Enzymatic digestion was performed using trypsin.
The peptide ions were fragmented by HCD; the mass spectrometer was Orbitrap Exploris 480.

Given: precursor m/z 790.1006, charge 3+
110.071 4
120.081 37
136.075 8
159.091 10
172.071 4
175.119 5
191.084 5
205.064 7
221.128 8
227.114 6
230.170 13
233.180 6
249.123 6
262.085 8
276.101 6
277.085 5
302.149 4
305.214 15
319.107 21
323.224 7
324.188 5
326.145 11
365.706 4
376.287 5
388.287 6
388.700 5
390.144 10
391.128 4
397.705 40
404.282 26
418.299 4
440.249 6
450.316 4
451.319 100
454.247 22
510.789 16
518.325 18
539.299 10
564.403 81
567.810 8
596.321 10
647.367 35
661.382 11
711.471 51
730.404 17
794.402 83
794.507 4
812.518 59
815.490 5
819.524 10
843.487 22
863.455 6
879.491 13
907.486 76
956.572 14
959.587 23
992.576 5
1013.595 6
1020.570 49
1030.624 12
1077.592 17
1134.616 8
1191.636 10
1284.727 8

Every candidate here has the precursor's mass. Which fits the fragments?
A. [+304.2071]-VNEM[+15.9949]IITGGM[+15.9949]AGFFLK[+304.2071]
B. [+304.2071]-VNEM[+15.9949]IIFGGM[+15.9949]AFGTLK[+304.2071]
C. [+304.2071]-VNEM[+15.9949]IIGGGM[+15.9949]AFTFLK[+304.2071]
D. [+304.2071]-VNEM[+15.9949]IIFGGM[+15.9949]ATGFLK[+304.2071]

[+304.2071]-VNEM[+15.9949]IIGGGM[+15.9949]AFTFLK[+304.2071], choice C.

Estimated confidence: 99%
Peak annotations: 120.081 -> imm F, 172.071 -> int GGG, 205.064 -> int GM[+15.9949], 221.128 -> int FT-CO, 249.123 -> int FT, 262.085 -> int GGM[+15.9949], 276.101 -> int GM[+15.9949]A, 277.085 -> int EM[+15.9949], 305.214 -> tag ion, 319.107 -> int GGGM[+15.9949], 376.287 -> a(1), 391.128 -> int NEM[+15.9949], 404.282 -> b(1), 451.319 -> y(1), 518.325 -> b(2), 564.403 -> y(2), 647.367 -> b(3), 711.471 -> y(3), 730.404 -> b(4)-CH4SO, 794.402 -> b(4), 794.507 -> y(4)-H2O, 812.518 -> y(4), 843.487 -> b(5)-CH4SO, 879.491 -> a(5), 907.486 -> b(5), 956.572 -> b(6)-CH4SO, 959.587 -> y(5), 992.576 -> a(6), 1013.595 -> y(6)-NH3, 1020.570 -> b(6), 1030.624 -> y(6), 1077.592 -> b(7), 1134.616 -> b(8), 1191.636 -> b(9), 1284.727 -> y(10)-CH4SO